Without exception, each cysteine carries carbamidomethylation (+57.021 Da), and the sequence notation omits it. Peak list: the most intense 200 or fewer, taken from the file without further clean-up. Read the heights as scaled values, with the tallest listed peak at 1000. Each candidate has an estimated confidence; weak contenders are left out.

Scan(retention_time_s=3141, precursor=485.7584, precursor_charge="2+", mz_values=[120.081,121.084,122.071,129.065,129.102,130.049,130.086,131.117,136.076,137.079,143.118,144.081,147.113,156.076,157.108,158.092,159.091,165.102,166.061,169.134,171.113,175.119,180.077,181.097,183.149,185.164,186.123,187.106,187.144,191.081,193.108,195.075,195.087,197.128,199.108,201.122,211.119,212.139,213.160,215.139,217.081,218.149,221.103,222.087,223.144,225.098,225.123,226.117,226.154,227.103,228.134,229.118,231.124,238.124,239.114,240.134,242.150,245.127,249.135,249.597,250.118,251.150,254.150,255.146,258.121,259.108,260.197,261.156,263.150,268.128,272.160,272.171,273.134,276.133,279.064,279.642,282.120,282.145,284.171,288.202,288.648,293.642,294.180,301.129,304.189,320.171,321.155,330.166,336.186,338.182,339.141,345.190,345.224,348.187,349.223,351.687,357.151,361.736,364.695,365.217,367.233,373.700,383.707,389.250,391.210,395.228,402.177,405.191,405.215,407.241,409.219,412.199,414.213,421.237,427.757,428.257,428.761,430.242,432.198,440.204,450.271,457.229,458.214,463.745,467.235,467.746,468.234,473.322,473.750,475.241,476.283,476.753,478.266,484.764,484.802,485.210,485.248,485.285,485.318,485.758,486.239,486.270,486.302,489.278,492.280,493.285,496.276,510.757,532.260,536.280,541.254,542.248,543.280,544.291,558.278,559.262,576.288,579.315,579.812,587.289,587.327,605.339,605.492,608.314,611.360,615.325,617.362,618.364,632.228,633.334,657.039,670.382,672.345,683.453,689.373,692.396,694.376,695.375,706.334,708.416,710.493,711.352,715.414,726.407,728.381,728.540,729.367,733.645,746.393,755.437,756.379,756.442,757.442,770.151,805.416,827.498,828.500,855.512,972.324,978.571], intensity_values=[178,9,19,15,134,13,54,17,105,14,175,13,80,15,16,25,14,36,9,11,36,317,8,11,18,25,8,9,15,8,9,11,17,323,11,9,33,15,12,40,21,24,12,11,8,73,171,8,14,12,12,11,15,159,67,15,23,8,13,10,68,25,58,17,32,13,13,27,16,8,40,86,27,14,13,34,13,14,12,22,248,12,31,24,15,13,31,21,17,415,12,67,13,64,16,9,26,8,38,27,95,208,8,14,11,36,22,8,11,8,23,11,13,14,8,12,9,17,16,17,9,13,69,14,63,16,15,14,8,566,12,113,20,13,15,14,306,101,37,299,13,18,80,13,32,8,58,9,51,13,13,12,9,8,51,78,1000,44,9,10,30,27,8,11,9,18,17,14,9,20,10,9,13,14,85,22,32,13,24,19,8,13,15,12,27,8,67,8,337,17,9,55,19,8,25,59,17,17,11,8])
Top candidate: (-17.03)-QLGLTHYR - 99%
Modified residues: cyclisation to pyroglutamate on the N-terminus; Elemental formula: C44H67N13O12; Precursor mass error: -1.0 ppm; Share of listed intensity explained: 62%; Source protein: Cytosolic beta-glucosidase (GBA3, Q9H227); Observed mass: 969.502 Da
Fragment annotation:
175.119,y1
338.182,y2
475.241,y3
576.288,y4
288.648,y4^2
689.373,y5
345.190,y5^2
746.393,y6
373.700,y6^2
430.242,y7^2
225.123,b2
282.145,b3
395.228,b4
496.276,b5
633.334,b6
157.108,y1-H2O
158.092,y1-NH3
320.171,y2-H2O
321.155,y2-NH3
457.229,y3-H2O
458.214,y3-NH3
558.278,y4-H2O
559.262,y4-NH3
279.642,y4-H2O^2
672.345,y5-NH3
336.186,y5-H2O^2
728.381,y6-H2O
729.367,y6-NH3
364.695,y6-H2O^2
421.237,y7-H2O^2
478.266,b5-H2O
615.325,b6-H2O
197.128,a2
254.150,a3
367.233,a4
605.339,a6
476.753,prec-H2O^2
485.758,prec^2
143.118,LG-CO internal
171.113,LG internal
187.144,LT-CO internal
211.119,TH-CO internal
215.139,LT internal
221.103,TH-H2O internal
239.114,TH internal
272.160,GLT internal
273.134,HY-CO internal
301.129,HY internal
402.177,THY internal
409.219,GLTH internal
136.076,imm Y
137.079,imm Y iso1

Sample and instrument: Organism of origin: Homo sapiens. Experimental condition: clinical group: histologically normal; time: fetal; material: gut; extract: basic reversed-phase peptide fractionation; method: basic reversed-phase fractionation, LTQ Orbitrap Elite; fraction: 12. Cleavage enzyme: trypsin. Fragmented using HCD.